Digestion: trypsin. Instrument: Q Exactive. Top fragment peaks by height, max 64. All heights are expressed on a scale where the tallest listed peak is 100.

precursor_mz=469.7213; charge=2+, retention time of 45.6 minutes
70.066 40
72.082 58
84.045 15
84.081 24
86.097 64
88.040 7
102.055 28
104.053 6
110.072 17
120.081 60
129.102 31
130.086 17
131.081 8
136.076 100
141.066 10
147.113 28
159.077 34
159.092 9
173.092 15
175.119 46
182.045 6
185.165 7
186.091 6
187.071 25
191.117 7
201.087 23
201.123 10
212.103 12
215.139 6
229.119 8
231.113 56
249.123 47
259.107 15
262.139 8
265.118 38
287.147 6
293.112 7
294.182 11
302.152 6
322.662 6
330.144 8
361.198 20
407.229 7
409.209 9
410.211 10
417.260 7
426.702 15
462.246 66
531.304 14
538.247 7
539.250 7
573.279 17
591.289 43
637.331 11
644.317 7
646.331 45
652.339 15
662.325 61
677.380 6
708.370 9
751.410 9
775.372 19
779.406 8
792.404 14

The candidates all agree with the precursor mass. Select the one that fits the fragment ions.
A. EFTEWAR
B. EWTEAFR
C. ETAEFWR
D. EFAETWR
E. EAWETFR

EFAETWR, listed as D. Matching b and y ions: 2 for A, 1 for B, 2 for C, 5 for D and 2 for E.

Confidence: 99%
Matched peaks: 175.12 y1, 361.20 y2, 462.25 y3, 591.29 y4, 662.33 y5, 573.28 y4-H2O, 644.32 y5-H2O, 322.66 y5-H2O++, 259.11 b2-H2O, 330.14 b3-H2O, 102.06 a1, 249.12 a2, 84.05 immonium E-H2O, 120.08 immonium F, 159.09 immonium W